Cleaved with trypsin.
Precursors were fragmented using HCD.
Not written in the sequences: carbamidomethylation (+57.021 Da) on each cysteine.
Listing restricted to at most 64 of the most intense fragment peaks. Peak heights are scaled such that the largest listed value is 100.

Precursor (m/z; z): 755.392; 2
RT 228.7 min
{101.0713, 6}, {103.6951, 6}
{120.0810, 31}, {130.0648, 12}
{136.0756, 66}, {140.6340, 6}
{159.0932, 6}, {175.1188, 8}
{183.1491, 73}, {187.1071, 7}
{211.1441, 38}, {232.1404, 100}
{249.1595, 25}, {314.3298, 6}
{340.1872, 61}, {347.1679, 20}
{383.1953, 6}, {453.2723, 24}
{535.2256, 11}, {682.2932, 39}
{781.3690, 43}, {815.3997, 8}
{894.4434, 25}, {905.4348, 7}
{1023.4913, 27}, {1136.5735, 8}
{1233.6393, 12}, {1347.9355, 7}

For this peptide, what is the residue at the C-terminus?
Arginine (R).

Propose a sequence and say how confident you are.
  LYPLEIVFGMN(+0.98)GR	0.99

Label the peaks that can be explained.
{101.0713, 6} [?], {103.6951, 6} [?]
{120.0810, 31} [immonium F], {130.0648, 12} [?]
{136.0756, 66} [immonium Y], {140.6340, 6} [?]
{159.0932, 6} [?], {175.1188, 8} [y1]
{183.1491, 73} [int(PL-CO)], {187.1071, 7} [?]
{211.1441, 38} [int(PL)], {232.1404, 100} [y2]
{249.1595, 25} [a2], {314.3298, 6} [?]
{340.1872, 61} [int(PLE)], {347.1679, 20} [y3]
{383.1953, 6} [?], {453.2723, 24} [int(PLEI)]
{535.2256, 11} [y5], {682.2932, 39} [y6]
{781.3690, 43} [y7], {815.3997, 8} [?]
{894.4434, 25} [y8], {905.4348, 7} [?]
{1023.4913, 27} [y9], {1136.5735, 8} [y10]
{1233.6393, 12} [y11], {1347.9355, 7} [?]

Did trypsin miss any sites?
Zero missed sites.